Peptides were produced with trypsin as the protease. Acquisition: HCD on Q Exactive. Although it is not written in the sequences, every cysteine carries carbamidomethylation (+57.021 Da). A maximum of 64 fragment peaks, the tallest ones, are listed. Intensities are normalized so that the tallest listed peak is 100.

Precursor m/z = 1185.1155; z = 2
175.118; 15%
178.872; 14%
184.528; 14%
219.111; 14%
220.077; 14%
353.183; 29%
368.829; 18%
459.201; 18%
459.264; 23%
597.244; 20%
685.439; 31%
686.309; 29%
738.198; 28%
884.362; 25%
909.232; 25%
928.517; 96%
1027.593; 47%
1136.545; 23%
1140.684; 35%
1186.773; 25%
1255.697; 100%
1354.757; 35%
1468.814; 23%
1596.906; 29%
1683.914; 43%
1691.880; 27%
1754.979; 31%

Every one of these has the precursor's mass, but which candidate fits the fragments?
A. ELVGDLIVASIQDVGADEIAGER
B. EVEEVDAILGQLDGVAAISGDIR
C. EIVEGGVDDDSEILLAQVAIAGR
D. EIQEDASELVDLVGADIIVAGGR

D, sequence EIQEDASELVDLVGADIIVAGGR.

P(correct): 99%
Ion assignments:
| m/z | ion |
|---|---|
| 175.118 | y1 |
| 459.264 | y5 |
| 685.439 | y7 |
| 928.517 | y10 |
| 1027.593 | y11 |
| 1140.684 | y12 |
| 1255.697 | y13 |
| 1354.757 | y14 |
| 1596.906 | y16 |
| 1683.914 | y17 |
| 1754.979 | y18 |
| 686.309 | b6 |
| 353.183 | b3-H2O |
| 597.244 | b5-H2O |
| 884.362 | b8-H2O |